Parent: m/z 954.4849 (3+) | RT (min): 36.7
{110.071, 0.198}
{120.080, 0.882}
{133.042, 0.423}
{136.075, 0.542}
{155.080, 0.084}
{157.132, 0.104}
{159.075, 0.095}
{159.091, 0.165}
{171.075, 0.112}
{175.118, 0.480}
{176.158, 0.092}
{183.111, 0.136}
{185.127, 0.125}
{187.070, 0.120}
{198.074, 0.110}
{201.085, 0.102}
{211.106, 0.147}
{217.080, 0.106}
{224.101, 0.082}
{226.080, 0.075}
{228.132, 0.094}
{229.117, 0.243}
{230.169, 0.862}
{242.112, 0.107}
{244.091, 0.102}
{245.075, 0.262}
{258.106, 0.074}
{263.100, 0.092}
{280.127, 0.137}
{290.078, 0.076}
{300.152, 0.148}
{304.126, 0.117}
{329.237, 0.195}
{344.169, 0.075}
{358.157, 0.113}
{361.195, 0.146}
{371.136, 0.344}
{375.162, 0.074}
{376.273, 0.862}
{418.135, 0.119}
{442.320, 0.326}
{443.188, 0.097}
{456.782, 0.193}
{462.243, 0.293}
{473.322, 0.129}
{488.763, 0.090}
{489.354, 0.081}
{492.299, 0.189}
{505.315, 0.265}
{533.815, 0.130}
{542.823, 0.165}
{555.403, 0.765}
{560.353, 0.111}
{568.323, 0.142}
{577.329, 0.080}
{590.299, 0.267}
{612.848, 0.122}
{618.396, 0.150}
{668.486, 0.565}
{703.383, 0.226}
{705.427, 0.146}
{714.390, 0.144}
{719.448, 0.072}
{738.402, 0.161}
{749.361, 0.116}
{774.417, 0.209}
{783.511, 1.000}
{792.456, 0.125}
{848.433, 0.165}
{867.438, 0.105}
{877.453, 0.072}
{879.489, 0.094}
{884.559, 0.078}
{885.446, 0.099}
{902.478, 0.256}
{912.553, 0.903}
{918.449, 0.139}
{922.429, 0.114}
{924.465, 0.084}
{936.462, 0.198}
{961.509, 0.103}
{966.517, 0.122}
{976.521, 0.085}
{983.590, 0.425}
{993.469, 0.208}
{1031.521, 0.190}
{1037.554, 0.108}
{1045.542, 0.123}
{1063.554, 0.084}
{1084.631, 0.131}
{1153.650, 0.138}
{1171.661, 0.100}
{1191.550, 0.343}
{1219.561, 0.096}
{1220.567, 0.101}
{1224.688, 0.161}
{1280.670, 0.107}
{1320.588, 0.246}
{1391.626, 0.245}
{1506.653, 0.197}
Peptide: [TMT6plex]-VLILDEATSALDAEC[Carbamidomethyl]EQALQTWR (99%)
Mods: a TMT 6/10/11-plex tag on the N-terminus and carbamidomethylation on C15; Chemical formula: C121[13C]4H202N31[15N]O42S; Calculated monoisotopic mass: 2860.4480 Da; Precursor mass error: -5.3 ppm; Share of listed intensity explained: 48%; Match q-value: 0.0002; Neutral mass: 2860.433 Da
What each peak is: y1 175.118; y2 361.195; y3 462.243; y4 590.299; y5 703.383; y6 774.417; y7 902.478; y8 1031.521; y9 1191.550; y10 1320.588; y11 1391.626; y12 1506.653; b1 329.237; b2 442.320; b3 555.403; b4 668.486; b5 783.511; b6 912.553; b7 983.590; b8 1084.631; b9 1171.661; y2-NH3 344.169; y7-NH3 885.446; b9-H2O 1153.650; b10-H2O 1224.688; a6 884.559; int(ALD) 300.152; int(LDE) 358.157; int(C[Carbamidomethyl]EQ) 418.135; Imm-C(cam) 133.042; Imm-W 159.091; intact tag 230.169

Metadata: The peptides result from digestion with trypsin. Fragmentation was done with HCD.